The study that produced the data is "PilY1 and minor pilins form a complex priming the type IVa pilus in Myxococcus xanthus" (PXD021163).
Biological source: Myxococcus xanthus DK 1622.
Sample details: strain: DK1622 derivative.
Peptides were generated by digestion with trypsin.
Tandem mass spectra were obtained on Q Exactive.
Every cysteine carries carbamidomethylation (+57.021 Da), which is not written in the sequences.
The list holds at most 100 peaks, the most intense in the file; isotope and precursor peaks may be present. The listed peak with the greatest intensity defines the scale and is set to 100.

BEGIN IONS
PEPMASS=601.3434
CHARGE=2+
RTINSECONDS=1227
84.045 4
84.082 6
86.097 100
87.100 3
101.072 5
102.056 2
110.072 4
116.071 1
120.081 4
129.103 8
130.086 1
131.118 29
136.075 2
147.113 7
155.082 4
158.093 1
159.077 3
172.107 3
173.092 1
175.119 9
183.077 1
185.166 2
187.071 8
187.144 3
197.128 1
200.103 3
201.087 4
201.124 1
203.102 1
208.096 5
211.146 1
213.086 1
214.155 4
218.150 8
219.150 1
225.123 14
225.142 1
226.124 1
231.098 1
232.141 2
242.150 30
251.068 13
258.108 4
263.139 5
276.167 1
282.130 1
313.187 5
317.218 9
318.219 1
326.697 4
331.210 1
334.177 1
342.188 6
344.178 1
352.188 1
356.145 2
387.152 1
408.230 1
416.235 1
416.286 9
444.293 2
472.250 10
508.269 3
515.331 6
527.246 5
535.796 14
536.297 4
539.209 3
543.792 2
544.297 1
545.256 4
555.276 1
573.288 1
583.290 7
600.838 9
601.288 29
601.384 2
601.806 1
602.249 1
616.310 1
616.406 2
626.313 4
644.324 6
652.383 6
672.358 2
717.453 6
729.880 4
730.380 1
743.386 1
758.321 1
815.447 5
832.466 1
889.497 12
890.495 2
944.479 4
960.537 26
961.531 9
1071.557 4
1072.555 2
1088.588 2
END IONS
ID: IQAGDTTVVVAK
Posterior probability: 0.99
Modifications: none; Chemical formula: C52H92N14O18; Calculated mass: 1200.6714 Da; Precursor mass error: +0.7 ppm; Explained intensity: 54%; Bond coverage: 9 of 11; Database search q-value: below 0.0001; From protein: DUF4340 domain-containing protein (MXAN_0446, Q1DF57); Position in protein: 337-348; Taxon: Myxococcus xanthus; Precursor neutral mass: 1200.672 Da
Peak annotations:
immonium Q-NH3: 84.045
immonium K-NH3: 84.082
immonium L/I: 86.097
immonium L/I iso1: 87.100
immonium Q: 101.072
y1-H2O: 129.103
y1-NH3: 130.086
y1: 147.113
internal QA-CO: 172.107
internal QA: 200.103
y2-NH3: 201.124
internal TT: 203.102
a2: 214.155
y2: 218.150
b2-NH3: 225.123
b2-NH3 iso1: 226.124
b2: 242.150
b3: 313.187
y3: 317.218
y3 iso1: 318.219
y8-NH3²⁺: 408.230
y4: 416.286
y11-H2O²⁺: 535.796
y11-H2O²⁺ iso1: 536.297
y6: 616.406
y7: 717.453
y8-NH3: 815.447
y9: 889.497
y9 iso1: 890.495
y10: 960.537
y11-NH3: 1071.557
y11-NH3 iso1: 1072.555
y11: 1088.588
Further peaks fit a co-eluting peptide: DAAEYHALVGR/2 at m/z 601.30, with y1 175.119, b2 187.071, y2 232.141, b3 258.108, y3 331.210, b4 387.152, y4 444.293, y5 515.331